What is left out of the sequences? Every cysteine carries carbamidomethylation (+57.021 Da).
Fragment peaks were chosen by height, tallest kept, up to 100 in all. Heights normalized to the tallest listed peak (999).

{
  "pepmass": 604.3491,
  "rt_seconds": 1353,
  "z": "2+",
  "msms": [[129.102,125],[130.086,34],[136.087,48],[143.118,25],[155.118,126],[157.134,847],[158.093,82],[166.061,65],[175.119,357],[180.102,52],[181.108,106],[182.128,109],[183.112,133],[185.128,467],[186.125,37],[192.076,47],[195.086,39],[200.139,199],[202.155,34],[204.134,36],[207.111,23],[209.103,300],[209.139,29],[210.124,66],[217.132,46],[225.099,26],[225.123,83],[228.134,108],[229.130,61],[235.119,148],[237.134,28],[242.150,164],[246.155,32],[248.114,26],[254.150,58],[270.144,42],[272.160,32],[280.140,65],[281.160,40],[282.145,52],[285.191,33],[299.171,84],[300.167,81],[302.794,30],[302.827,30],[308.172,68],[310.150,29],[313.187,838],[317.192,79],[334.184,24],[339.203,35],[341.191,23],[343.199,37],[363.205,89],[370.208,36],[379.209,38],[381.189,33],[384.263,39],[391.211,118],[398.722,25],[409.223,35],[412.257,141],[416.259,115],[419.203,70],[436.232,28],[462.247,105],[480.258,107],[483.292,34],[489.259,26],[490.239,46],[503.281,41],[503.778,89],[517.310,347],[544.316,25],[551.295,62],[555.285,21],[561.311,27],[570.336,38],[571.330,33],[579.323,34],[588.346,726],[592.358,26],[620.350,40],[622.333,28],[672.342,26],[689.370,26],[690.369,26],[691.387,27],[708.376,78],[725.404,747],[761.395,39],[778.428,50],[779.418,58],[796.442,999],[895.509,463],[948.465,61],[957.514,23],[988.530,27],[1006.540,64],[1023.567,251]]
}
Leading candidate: AIQVAHATVAAR
Reliability: confident, 99%
Intensity explained: 77%
Protein: Peptidase (PMI3613, B4EX12)
Protein positions: 143-154
Protein's organism: Proteus mirabilis
Order not shown by the fragments: A1-I2
Identified fragments:
| m/z | ion |
|---|---|
| 157.13 | a2 |
| 158.09 | y1-NH3 |
| 175.12 | y1 |
| 181.11 | internal-AH-CO |
| 185.13 | b2 |
| 200.14 | internal-QV-CO |
| 209.10 | internal-AH |
| 228.13 | internal-QV |
| 229.13 | y2-NH3 |
| 242.15 | internal-IQ |
| 246.16 | y2 |
| 254.15 | internal-ATV-H2O |
| 272.16 | internal-ATV |
| 280.14 | internal-AHA |
| 285.19 | a3 |
| 299.17 | internal-QVA |
| 300.17 | y3-NH3 |
| 308.17 | internal-VAH |
| 310.15 | internal-HAT |
| 313.19 | b3 |
| 317.19 | y3 |
| 343.20 | internal-ATVA |
| 363.21 | y7(2+) |
| 379.21 | internal-VAHA |
| 381.19 | internal-AHAT |
| 384.26 | a4 |
| 398.72 | y8(2+) |
| 412.26 | b4 |
| 416.26 | y4 |
| 436.23 | internal-QVAH |
| 483.29 | b5 |
| 503.28 | y10-H2O(2+) |
| 503.78 | y10-NH3(2+) |
| 517.31 | y5 |
| 570.34 | y6-H2O |
| 588.35 | y6 |
| 592.36 | a6 |
| 620.35 | b6 |
| 691.39 | b7 |
| 708.38 | y7-NH3 |
| 725.40 | y7 |
| 778.43 | y8-H2O |
| 779.42 | y8-NH3 |
| 796.44 | y8 |
| 895.51 | y9 |
| 1006.54 | y10-NH3 |
| 1023.57 | y10 |

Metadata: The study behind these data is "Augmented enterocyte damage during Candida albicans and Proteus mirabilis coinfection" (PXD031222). The study's record names Candida albicans and Proteus mirabilis HI4320. The digesting enzyme was trypsin. Mass spectrometer used: Q Exactive HF.